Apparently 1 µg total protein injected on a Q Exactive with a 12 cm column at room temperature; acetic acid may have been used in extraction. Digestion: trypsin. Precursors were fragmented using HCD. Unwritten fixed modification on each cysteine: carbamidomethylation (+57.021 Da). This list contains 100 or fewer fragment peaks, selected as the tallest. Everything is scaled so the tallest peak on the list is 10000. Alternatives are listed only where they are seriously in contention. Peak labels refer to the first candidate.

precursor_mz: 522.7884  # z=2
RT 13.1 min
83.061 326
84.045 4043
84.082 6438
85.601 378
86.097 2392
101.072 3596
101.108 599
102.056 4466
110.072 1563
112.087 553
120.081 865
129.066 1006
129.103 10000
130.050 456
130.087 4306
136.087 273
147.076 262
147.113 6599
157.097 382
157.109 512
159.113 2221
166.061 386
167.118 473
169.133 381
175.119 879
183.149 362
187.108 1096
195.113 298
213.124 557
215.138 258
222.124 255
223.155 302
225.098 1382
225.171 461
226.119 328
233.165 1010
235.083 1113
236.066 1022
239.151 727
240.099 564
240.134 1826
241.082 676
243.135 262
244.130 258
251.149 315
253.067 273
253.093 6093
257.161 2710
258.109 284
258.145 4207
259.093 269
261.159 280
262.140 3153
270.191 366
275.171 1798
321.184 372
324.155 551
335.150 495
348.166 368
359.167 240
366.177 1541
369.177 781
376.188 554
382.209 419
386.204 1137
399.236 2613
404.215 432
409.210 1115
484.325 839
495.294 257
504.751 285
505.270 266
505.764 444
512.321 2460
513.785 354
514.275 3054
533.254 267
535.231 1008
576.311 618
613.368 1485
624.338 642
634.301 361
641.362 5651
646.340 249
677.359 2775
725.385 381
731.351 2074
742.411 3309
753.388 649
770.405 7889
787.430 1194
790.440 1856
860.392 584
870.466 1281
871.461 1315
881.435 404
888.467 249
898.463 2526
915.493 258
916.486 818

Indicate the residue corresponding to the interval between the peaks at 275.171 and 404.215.
The step is 129.044; glutamate (E) has residue mass 129.043 and matches it.

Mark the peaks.
147.11  y1 +K
275.17  y2 +Q
404.22  y3 +E
533.25  y4 +E
646.34  y5 +I
888.47  y7 +LE
270.19  b2 +RL
399.24  b3 +E
512.32  b4 +I
641.36  b5 +E
321.18  b5++
770.41  b6 +E
898.46  b7 +Q
129.10  y1-H2O
130.09  y1-NH3
257.16  y2-H2O
258.15  y2-NH3
386.20  y3-H2O
382.21  b3-NH3
495.29  b4-NH3
624.34  b5-NH3
881.44  b7-NH3
484.33  a4
613.37  a5
742.41  a6
870.47  a7
513.79  prec-H2O++
514.28  prec-NH3++
84.05  Imm-E-H2O
84.08  Imm-K-NH3
86.10  Imm-L/I
101.07  Imm-Q
101.11  Imm-K
102.06  Imm-E
112.09  Imm-R-NH3

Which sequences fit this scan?
#1 RLEIEEQK (0.99)
Likely co-fragmented peptide: DHLTSLNSR (2+, m/z 521.77): y1 175.12, b2 253.09, b3 366.18, y5 576.31, y6 677.36, y7 790.44